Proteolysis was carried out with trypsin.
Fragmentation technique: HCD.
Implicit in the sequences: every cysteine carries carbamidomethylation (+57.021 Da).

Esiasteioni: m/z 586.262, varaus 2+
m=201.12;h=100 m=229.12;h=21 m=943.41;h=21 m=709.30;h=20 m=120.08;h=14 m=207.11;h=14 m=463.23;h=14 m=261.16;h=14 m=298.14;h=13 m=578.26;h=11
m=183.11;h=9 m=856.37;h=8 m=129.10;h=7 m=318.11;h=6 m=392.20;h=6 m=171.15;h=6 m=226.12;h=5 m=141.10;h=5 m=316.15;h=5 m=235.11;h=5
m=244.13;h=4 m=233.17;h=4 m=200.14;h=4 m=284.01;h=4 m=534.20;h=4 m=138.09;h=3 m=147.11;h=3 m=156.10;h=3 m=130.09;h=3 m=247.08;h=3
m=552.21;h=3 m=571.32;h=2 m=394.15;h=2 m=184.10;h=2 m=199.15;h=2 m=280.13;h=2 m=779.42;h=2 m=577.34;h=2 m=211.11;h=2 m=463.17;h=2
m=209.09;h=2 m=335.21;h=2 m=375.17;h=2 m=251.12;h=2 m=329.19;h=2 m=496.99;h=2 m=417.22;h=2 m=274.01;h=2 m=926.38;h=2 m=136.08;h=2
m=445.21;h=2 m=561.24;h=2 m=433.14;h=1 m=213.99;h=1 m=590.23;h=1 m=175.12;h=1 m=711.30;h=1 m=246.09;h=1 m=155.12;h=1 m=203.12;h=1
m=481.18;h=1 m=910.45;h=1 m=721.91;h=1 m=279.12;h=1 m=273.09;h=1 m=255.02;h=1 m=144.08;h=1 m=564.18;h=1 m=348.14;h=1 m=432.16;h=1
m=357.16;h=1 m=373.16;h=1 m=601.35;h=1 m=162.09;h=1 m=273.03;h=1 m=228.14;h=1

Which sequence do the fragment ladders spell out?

The 2+ precursor ion, m/z 586.262, has neutral mass 1170.509 Da.

Series: y; read from: C-terminus; start: water plus a proton (19.018):
y1 147.11: +128.09 = K
y2 261.16: +114.05 = N
y3 392.20: +131.04 = M
y4 463.23: +71.03 = A
y5 578.26: +115.03 = D
y6 709.30: +131.04 = M
y7 856.37: +147.07 = F
y8 943.41: +87.04 = S
Beyond the last y ion, up to the whole peptide (MH+): 228.11 = maybe D + L/I, or E + V, or M + P; order not shown

Beginning at a proton (1.007), read the b ions from the N-terminus:
b2 229.12: +228.11 = maybe D + L/I, or E + V, or M + P; order not shown
b3 316.15: +87.03 = S

These steps get as far as [228.11 Da]SFMDAMNK, leaving the gaps open.

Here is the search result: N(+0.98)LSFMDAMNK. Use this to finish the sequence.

N(+0.98)L accounts for the 228.11 gap (calc. 228.111).
Total: 1170.505 Da calculated, 1170.509 Da from the precursor.

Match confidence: 0.99
Marked peaks:
  120.08 F immonium
  129.10 y1-H2O
  130.09 y1-NH3
  147.11 y1
  201.12 a2
  207.11 int SF-CO
  211.11 b2-H2O
  229.12 b2
  235.11 int SF
  244.13 y2-NH3
  246.09 int MN
  247.08 int MD
  251.12 int FM-CO
  261.16 y2
  279.12 int FM
  298.14 b3-H2O
  316.15 b3
  318.11 int MDA
  375.17 y3-NH3
  392.20 y3
  394.15 int FMD
  432.16 int DAMN
  445.21 b4-H2O
  463.23 y4
  481.18 int SFMD
  561.24 y5-NH3
  578.26 y5
  709.30 y6
  856.37 y7
  926.38 y8-NH3
  943.41 y8